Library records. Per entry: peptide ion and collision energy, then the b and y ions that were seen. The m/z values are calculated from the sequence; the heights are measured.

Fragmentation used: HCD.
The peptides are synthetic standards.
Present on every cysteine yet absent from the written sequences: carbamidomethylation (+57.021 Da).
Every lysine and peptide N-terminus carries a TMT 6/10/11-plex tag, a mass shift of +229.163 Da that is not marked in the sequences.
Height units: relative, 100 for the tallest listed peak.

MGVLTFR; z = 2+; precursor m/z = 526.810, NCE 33
175.119 100 [y1]
322.187 10 [y2]
361.211 26 [b1]
418.232 12 [b2]
423.235 5 [y3]
517.301 60 [b3]
536.319 10 [y4]
630.385 55 [b4]
635.388 4 [y5]
692.409 35 [y6]
731.432 55 [b5]
878.501 14 [b6]

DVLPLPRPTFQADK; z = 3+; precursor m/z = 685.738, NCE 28
345.197 50 [b1]
376.276 100 [y1]
444.266 38 [b2]
491.303 9 [y2]
510.824 39 [b7++]
518.287 12 [y7++]
557.350 63 [b3]
559.350 4 [b8++]
562.340 12 [y3]
609.874 3 [b9++]
644.864 10 [y9++]
690.398 8 [y4]
747.438 4 [b11++]
749.933 58 [y11++]
767.486 26 [b5]
782.956 4 [b12++]
806.475 14 [y12++]
840.470 39 [b13++]
856.009 17 [y13++]
1035.567 15 [y7]

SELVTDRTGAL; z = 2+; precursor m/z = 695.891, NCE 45
132.102 23 [y1]
203.139 16 [y2]
260.160 2 [y3]
317.202 37 [b1]
361.208 4 [y4]
446.245 100 [b2]
515.790 8 [b7++]
517.309 68 [y5]
559.329 95 [b3]
566.314 1 [b8++]
594.825 2 [b9++]
632.336 6 [y6]
658.397 56 [b4]
733.384 7 [y7]
759.445 13 [b5]
832.452 13 [y8]
874.472 23 [b6]
945.536 10 [y9]
1074.579 6 [y10]
1188.642 1 [b9]

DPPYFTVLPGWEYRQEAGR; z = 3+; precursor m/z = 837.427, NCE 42
175.119 19 [y1]
232.140 3 [y2]
303.178 22 [y3]
345.197 100 [b1]
432.220 5 [y4]
440.225 12 [y7++]
442.250 23 [b2]
560.279 8 [y5]
674.823 15 [y11++]
702.366 41 [b4]
731.365 3 [y12++]
780.900 4 [y13++]
831.423 5 [y14++]
849.434 14 [b5]
879.443 3 [y7]
904.958 6 [y15++]
950.482 11 [b6]
986.489 4 [y16++]
1035.016 5 [y17++]
1049.551 3 [b7]
1083.542 8 [y18++]
1194.565 2 [y9]
1251.587 2 [y10]
1348.639 6 [y11]

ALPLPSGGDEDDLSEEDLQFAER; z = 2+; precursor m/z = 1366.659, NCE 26
175.119 13 [y1]
301.207 29 [b1]
414.291 100 [b2]
511.344 7 [b3]
522.267 7 [y4]
624.428 66 [b4]
650.326 5 [y5]
763.410 32 [y6]
808.513 6 [b6]
878.437 5 [y7]
1007.479 4 [y8]
1037.583 16 [b9]
1054.948 10 [y19++]
1216.559 8 [y22++]
1281.652 10 [b11]
1336.638 22 [y11]
1396.679 12 [b12]
1451.665 7 [y12]
1695.734 5 [y14]